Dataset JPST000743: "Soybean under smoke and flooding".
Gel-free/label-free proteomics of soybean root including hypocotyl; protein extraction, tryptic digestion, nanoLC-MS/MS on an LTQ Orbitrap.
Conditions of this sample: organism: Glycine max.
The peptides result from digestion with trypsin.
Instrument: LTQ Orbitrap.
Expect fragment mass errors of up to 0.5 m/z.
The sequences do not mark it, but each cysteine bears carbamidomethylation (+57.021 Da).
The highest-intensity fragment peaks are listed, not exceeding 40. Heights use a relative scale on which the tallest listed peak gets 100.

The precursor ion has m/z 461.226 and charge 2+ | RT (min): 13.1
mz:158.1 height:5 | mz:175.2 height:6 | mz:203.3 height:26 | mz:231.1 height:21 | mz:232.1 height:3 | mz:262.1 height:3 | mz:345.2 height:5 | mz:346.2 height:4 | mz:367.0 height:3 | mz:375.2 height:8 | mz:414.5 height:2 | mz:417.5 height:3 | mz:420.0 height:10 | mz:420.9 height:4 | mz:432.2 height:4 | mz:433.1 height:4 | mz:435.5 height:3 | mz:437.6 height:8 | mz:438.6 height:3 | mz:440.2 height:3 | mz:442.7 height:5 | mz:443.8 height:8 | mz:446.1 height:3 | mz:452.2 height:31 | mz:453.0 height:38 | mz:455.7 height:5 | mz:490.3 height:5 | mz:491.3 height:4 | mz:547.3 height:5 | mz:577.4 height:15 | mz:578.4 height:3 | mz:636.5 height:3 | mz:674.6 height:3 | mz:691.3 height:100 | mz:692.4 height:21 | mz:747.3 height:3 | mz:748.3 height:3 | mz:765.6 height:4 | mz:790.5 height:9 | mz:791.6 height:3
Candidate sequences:
1. MVNSDLSR (secure)
Matched intensity: 68%; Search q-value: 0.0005; Measured neutral mass: 920.437 Da; Order not shown by the fragments: none
Fragment ions:
175.2 y_1
262.1 y_2
375.2 y_3
490.3 y_4
577.4 y_5
691.3 y_6
790.5 y_7
231.1 b_2
345.2 b_3
432.2 b_4
547.3 b_5
747.3 b_7
158.1 y_1-NH3
203.3 a_2
452.2 parent-H2O++
578.4 y_5 13C
692.4 y_6 13C
791.6 y_7 13C